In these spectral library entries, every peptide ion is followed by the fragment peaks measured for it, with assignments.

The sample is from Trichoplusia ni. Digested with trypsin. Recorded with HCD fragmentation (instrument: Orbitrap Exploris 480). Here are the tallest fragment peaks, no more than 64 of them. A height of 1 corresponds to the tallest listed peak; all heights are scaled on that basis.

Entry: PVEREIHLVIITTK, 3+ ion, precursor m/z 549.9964
120.0808  0.23
124.7944  0.21
124.9768  0.21
128.5123  0.22
129.1023  0.67 <y1-H2O>
130.0865  0.50 <y1-NH3>
147.1128  0.32 <y1>
169.1337  0.26 <a2>
176.5261  0.20
216.0663  0.22
231.6303  0.21
248.1603  0.43 <y2>
263.7458  0.19
267.2170  0.20
349.2083  0.27 <y3>
412.3009  0.21
417.2346  0.78
431.2321  1.00 <b7++>
460.6376  0.22
463.2975  0.37
487.7754  0.87 <b8++>
510.2181  0.21
518.6330  0.23
537.3096  0.64 <b9++>
537.8118  0.88
593.8511  0.56 <b10++>
674.4487  0.38 <y6>
691.9158  0.26 <b12-H2O++>
724.3959  0.65 <b6>
787.5361  0.28 <y7>
788.5363  0.37
861.4590  0.41 <b7>
934.4512  0.23
1278.8296  0.22
1319.8318  0.26
1446.6127  0.22
Reliability: 99%

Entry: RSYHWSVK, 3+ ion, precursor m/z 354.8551
129.1022  0.53 <y1-H2O>
130.0651  0.58
130.0862  0.58 <y1-NH3>
130.0924  0.03
132.0811  0.03
136.0756  0.14 <imm Y>
141.1022  0.02
147.1127  0.46 <y1>
157.1089  0.03
159.0916  1.00 <imm W>
159.1124  0.11 <internal SV-CO>
170.0597  0.07
187.1076  0.04 <internal SV>
187.1438  0.03
190.1083  0.03
216.1458  0.02 <a2>
228.1131  0.03
244.1411  0.10 <b2>
246.1235  0.02 <internal WS-CO>
246.1809  0.13 <y2>
251.6366  0.08 <y4-NH3++>
256.1081  0.08 <internal WS-H2O>
257.0925  0.03
258.6372  0.27
272.6347  0.17 <b4++>
274.1183  0.08 <internal WS>
290.8172  0.03
307.1452  0.05
328.6805  0.04 <y5++>
333.2128  0.20 <y3>
335.6563  0.06
338.1496  0.02
341.6565  0.06
344.1690  0.03
344.6603  0.10
350.6618  0.06
351.6771  0.08
365.6743  0.22 <b5++>
371.1929  0.03
377.1944  0.04
379.2085  0.43 <a3>
386.1871  0.09
395.1938  0.06
400.1844  0.20 <b6-H2O++>
407.2030  0.55 <b3>
409.1895  0.35 <b6++>
409.2210  0.02
435.7203  0.02
449.7200  0.03 <b7-H2O++>
467.7314  0.02
499.2415  0.03
500.2742  0.03
503.2844  0.02
516.2674  0.19 <a4>
519.2922  0.18 <y4>
527.2369  0.04 <b4-NH3>
544.2625  0.82 <b4>
644.3259  0.02
656.3523  0.03 <y5>
660.3228  0.02
670.3044  0.14
688.3162  0.09
799.3641  0.05 <b6-H2O>
817.3771  0.04 <b6>
Reliability: 99%

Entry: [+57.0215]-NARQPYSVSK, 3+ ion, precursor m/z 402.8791
127.0502  0.51
129.1022  0.57 <y1-H2O>
130.0862  0.29 <y1-NH3>
136.0757  0.15 <imm Y>
144.0768  0.16 <a1>
147.1128  0.43 <y1>
156.0765  0.05
159.1127  0.18 <internal SV-CO>
172.0715  0.06 <b1>
187.1075  0.12 <internal SV>
198.1239  0.05
199.1076  0.05
215.1135  0.12 <a2>
216.1342  0.25 <y2-H2O>
217.1178  0.04 <y2-NH3>
220.6217  0.10
233.1281  0.18
234.1446  1.00 <y2>
234.6196  0.06
238.1240  0.10
241.6271  0.08
243.1084  0.06 <b2>
244.6162  0.12
250.1404  0.05
255.6240  0.05 <b4-NH3++>
260.6347  0.29
264.1375  0.14 <b4++>
274.1393  0.05 <internal SVS>
308.1353  0.08
319.6547  0.05
330.1443  0.05 <internal PYS-H2O>
333.2131  0.20 <y3>
340.1718  0.11
340.6842  0.16 <y6++>
348.1546  0.07 <internal PYS>
354.1885  0.06
357.1994  0.05
382.1842  0.09 <b3-NH3>
394.6625  0.05
399.2100  0.13 <b3>
408.1987  0.07
420.2450  0.87 <y4>
423.2095  0.07
436.1934  0.20
440.2855  0.08
441.5965  0.05
468.2307  0.49
482.2464  0.22
482.7636  0.16 <y8++>
484.2954  0.05
499.2731  0.10 <a4>
509.7703  0.05 <y9-NH3++>
510.2404  0.32 <b4-NH3>
518.2823  0.17 <y9++>
527.2686  0.37 <b4>
558.2784  0.09
565.3004  0.04 <y5-H2O>
583.3082  0.25 <y5>
632.3157  0.05
680.3619  0.17 <y6>
731.3846  0.04
783.3433  0.05
802.4225  0.04
854.4141  0.06
Reliability: 90%

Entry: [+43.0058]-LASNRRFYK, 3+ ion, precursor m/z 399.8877
120.0809  0.03 <imm F>
129.1022  0.47 <a1>
130.0862  0.05 <y1-NH3>
136.0758  0.09 <imm Y>
147.1129  0.06 <y1>
155.1180  0.02
157.0966  0.07 <b1>
157.1336  0.05
175.4166  0.01
183.1133  0.02
185.1646  0.04
230.0809  0.01
276.4619  0.01
280.5995  0.01
293.1640  0.03 <b5++>
310.1773  0.01 <y2>
322.7386  0.01
344.7118  0.01
351.7800  0.01
356.8517  0.03
374.6304  0.01
375.7042  0.05
379.8822  0.01
385.5515  0.17
386.2146  0.02
394.2112  0.06 <prec-NH3+++>
394.9688  0.02
421.7175  0.08
425.7209  0.01
427.5933  0.02
433.7343  0.01 <y6-NH3++>
434.2335  0.02
436.2307  0.02 <b7-NH3++>
442.2471  0.02 <y6++>
444.7458  0.02 <b7++>
448.2281  0.03
457.2350  0.42
458.9139  0.01
476.7587  0.03 <y7-H2O++>
477.2515  0.07 <y7-NH3++>
485.7638  0.20 <y7++>
491.2733  0.01
500.2735  0.02
500.7715  0.02
503.7668  0.04
504.2611  0.02
512.2773  0.16 <y8-H2O++>
512.7710  0.32 <y8-NH3++>
517.7659  0.03 <b8-NH3++>
521.2828  1.00 <y8++>
526.2773  0.02 <b8++>
526.7689  0.06
535.2822  0.03
544.3598  0.02
582.3033  0.02
587.3632  0.06
590.8156  0.07
602.2284  0.01
686.4342  0.02
756.9861  0.01
828.5878  0.01
963.5290  0.02
1122.9482  0.02
Reliability: 90%